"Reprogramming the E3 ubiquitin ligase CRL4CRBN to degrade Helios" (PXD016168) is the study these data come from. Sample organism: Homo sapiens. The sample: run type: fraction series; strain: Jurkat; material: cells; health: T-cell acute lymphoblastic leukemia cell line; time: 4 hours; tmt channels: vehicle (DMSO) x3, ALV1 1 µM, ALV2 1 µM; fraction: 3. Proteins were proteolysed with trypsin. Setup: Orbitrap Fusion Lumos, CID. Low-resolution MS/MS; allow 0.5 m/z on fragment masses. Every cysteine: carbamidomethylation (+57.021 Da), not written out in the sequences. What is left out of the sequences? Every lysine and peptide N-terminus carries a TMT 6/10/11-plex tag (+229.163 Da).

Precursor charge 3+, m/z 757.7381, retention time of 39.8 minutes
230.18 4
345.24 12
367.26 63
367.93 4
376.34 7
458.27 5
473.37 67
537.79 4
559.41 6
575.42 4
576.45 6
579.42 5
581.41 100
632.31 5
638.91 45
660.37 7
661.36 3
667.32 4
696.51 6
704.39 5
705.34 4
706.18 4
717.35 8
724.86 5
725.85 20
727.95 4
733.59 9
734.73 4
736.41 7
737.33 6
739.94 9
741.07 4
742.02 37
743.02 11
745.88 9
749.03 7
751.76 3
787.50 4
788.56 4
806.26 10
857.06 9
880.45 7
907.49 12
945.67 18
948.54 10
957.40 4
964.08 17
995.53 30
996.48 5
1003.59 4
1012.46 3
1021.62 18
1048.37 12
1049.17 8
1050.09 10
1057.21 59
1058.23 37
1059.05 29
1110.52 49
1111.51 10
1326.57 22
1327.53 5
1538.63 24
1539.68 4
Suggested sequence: DLTTGYDDSQ[Deamidated]PDKK, probability 98%
Formula: C90[13C]12H162N19[15N]3O35; Calculated mass: 2270.1887 Da; Intensity explained: 62%; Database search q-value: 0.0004; Protein: Phosphopentomutase (PGM2, Q96G03); Taxon: Homo sapiens; Residues the ladder does not order: S9-Q10, P11-D12
Assigned peaks: y6++ = 581.41, y4++ = 473.37, y2++ = 367.26, b8 = 1110.52, y7++ = 638.91, b7 = 995.53, b12 = 1538.63, b10 = 1326.57, y4 = 945.67, y13++ = 964.08, y12++ = 907.49, b1 = 345.24, b8 M+1 = 1111.51, y10++ = 806.26, b13++ = 948.54, y11++ = 857.06, y2 = 733.59, b5 = 717.35, b4 = 660.37, b6 = 880.45, y1 = 376.34, b3 = 559.41, y8++ = 696.51, b2 = 458.27, b7 M+1 = 996.48, b10 M+1 = 1327.53, b12 M+1 = 1539.68, y2 M+1 = 734.73, prec-H2O+++ = 751.76, b4 M+1 = 661.36